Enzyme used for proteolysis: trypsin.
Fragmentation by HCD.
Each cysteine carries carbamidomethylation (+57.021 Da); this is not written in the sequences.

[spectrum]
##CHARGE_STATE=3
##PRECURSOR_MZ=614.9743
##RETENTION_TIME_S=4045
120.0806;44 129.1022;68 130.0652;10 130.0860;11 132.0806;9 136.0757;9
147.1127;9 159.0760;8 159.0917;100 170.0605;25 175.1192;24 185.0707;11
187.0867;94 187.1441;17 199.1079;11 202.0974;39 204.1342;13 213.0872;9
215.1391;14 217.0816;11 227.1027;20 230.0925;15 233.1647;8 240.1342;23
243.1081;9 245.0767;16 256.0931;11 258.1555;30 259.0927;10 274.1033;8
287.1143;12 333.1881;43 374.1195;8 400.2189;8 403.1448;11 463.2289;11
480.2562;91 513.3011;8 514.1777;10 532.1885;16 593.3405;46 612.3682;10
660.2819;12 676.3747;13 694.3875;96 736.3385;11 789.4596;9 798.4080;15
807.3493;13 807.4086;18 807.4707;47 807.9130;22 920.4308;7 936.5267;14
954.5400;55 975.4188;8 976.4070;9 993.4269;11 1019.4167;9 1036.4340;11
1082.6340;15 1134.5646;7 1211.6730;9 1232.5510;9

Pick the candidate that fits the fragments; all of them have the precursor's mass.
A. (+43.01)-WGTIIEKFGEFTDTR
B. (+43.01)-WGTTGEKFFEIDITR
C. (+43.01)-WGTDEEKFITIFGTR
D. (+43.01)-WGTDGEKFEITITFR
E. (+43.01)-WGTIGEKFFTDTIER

C fits best. Matched ions (b and y): 4 for A, 4 for B, 13 for C, 4 for D and 4 for E.

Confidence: 99%
Marked peaks: 120.0806 = imm. F | 159.0760 = internal GT | 159.0917 = imm. W | 175.1192 = y1+ | 187.1441 = internal IT-CO | 202.0974 = a1+ | 215.1391 = internal IT | 217.0816 = internal TD | 230.0925 = b1+ | 245.0767 = internal DE | 256.0931 = internal GTD-H2O | 258.1555 = y2-H2O+ | 259.0927 = internal EE | 274.1033 = internal GTD | 287.1143 = b2+ | 333.1881 = y3+ | 374.1195 = internal DEE | 403.1448 = internal GTDE | 463.2289 = y4-NH3+ | 480.2562 = y4+ | 593.3405 = y5+ | 676.3747 = y6-H2O+ | 694.3875 = y6+ | 789.4596 = y7-H2O+ | 798.4080 = y14-H2O++ | 807.4086 = y14++ | 807.4707 = y7+ | 807.9130 = y14++ isotope | 936.5267 = y8-H2O+ | 954.5400 = y8+ | 1019.4167 = b8-NH3+ | 1036.4340 = b8+ | 1082.6340 = y9+ | 1211.6730 = y10+ | 1232.5510 = b10-H2O+